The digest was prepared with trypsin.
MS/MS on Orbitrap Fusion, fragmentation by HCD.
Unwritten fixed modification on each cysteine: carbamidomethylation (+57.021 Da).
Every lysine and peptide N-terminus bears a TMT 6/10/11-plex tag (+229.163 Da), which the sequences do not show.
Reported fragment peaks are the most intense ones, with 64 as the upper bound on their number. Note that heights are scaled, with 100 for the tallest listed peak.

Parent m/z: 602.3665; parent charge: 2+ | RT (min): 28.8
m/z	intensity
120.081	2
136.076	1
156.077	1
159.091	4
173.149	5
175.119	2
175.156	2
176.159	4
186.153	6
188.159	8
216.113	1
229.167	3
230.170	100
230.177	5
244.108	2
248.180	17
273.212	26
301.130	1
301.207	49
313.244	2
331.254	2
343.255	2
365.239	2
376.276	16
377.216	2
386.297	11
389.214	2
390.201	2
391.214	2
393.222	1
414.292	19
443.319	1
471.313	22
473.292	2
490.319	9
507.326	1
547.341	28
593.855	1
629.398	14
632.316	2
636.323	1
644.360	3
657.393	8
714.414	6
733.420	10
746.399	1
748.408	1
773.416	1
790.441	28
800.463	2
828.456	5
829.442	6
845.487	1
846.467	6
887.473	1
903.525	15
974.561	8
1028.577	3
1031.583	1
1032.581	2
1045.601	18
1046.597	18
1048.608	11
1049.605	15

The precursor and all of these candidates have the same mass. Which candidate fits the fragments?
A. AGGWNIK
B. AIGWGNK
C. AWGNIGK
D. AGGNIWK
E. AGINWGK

B

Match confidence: confident
Annotation:
159.091: imm(W)
216.113: internal GW-CO
230.170: whole tag
244.108: internal GW
273.212: a1+
301.130: internal GWG
301.207: b1+
376.276: y1+
386.297: a2+
414.292: b2+
443.319: a3+
471.313: b3+
473.292: y2-NH3+
490.319: y2+
547.341: y3+
593.855: precursor-NH3++
629.398: a4+
657.393: b4+
714.414: b5+
733.420: y4+
773.416: y5-NH3+
790.441: y5+
800.463: a6+
828.456: b6+
903.525: y6+